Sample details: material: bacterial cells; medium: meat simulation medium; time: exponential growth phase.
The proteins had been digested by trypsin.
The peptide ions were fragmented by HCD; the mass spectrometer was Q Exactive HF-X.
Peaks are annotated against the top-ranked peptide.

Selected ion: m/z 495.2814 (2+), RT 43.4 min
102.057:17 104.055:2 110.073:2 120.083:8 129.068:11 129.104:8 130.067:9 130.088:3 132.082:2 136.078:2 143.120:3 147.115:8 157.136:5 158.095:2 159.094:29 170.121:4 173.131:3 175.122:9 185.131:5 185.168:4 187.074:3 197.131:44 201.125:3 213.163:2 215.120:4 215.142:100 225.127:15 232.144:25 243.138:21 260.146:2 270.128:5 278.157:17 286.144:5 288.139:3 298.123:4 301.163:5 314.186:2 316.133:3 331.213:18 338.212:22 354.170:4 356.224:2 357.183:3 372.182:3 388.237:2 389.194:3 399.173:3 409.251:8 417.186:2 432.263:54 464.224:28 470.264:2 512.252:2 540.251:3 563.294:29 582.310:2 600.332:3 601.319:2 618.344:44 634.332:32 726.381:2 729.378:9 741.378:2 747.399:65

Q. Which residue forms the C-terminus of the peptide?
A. K, that is, lysine.

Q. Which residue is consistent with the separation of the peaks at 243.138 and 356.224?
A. Taking the difference yields 113.086, in agreement with leucine or isoleucine (L/I), residue mass 113.084.

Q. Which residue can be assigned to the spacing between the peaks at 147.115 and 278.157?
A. The residue matching the gap of 131.042 is methionine (M), residue mass 131.040.

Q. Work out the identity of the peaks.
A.
  147.115 y1 +K
  278.157 y2 +M
  464.224 y4 +GE
  563.294 y5 +V
  634.332 y6 +A
  243.138 b2 +EI
  356.224 b3 +L
  129.104 y1-H2O
  130.088 y1-NH3
  260.146 y2-H2O
  389.194 y3-H2O
  225.127 b2-H2O
  338.212 b3-H2O
  409.251 b4-H2O
  102.057 a1
  215.142 a2
  157.136 int(LA-CO)
  185.131 int(LA)
  187.074 int(GE)
  286.144 int(VGE)
  357.183 int(AVGE)
  417.186 int(VGEM)
  104.055 M immonium

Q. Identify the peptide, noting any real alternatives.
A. EILAVGEMK
Assignment confidence: good, 90%

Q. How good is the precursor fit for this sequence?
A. m/z (calc) = 495.2704; error = +22.1 ppm.

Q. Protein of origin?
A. N-acetylglucosamine-6-phosphate deacetylase (nagA, A0A2R7ZXS8, Carnobacterium divergens), residues 28 to 36.